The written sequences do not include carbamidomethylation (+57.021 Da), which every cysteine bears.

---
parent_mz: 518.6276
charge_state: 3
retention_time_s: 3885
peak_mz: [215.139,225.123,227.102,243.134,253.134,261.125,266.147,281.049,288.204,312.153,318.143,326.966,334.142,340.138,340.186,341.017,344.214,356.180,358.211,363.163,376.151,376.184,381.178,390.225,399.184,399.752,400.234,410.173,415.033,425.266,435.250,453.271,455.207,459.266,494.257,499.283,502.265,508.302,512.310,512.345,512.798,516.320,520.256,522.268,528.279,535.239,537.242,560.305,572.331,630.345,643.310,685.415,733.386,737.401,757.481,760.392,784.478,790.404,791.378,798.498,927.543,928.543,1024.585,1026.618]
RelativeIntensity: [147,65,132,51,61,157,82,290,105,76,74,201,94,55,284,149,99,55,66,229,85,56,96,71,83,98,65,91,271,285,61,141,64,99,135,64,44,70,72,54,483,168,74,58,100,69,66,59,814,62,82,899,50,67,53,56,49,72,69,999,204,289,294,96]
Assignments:
215.139,a2
225.123,b2-H2O
227.102,int. PE
243.134,b2
288.204,y2
312.153,b3-H2O
340.186,int. LPE
399.184,b4-H2O
399.752,y6++
425.266,y3
453.271,int. LPEL
512.798,y8++
572.331,y4
685.415,y5
737.401,int. PELLFH
798.498,y6
927.543,y7
1024.585,y8
Peptide: ELSSLPELLFHLR - very high
Modified residues: none
Backbone bonds with an ion: 8 of 12
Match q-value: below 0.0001
Observed mass: 1552.861 Da
Order not shown by the fragments: E1-L2, S3-L5, L12-R13

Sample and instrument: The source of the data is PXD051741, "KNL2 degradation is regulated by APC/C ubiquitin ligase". The origin of the sample is Arabidopsis thaliana. Recorded for this sample: extract: IgG bead affinity purification, in-gel tryptic digest. The peptides result from digestion with trypsin. Spectra from maXis.